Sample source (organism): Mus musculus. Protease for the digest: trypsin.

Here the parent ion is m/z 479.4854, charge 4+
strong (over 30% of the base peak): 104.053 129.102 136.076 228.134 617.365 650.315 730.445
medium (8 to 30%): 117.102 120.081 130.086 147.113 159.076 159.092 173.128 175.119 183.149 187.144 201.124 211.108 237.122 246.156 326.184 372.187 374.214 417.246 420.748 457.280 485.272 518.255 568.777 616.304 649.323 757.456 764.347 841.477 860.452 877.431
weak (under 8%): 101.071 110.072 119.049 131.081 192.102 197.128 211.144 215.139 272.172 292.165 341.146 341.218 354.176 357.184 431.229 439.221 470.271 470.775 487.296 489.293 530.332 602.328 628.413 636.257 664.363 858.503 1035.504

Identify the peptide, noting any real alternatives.
KGADIMYTGTLDC[Carbamidomethyl]WRK, 0.99

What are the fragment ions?
136.076	imm. Y
650.315	y10^2
129.102	y1-18
104.053	imm. M
485.272	b5
764.347	y5
518.255	y8^2
372.187	b4
649.323	y4
120.081	b3-18^2
877.431	y6
147.113	y1
568.777	y9^2
130.086	y1-17
159.092	imm. W
1035.504	y8
354.176	b4-18
439.221	y6^2
489.293	y3
Likely co-fragmented peptide: VQLSLLER/2 at m/z 479.29, with y1 175.119, b2 228.134, b3 341.218, y3 417.246, y4 530.332, y5 617.365, y6 730.445, y7 858.503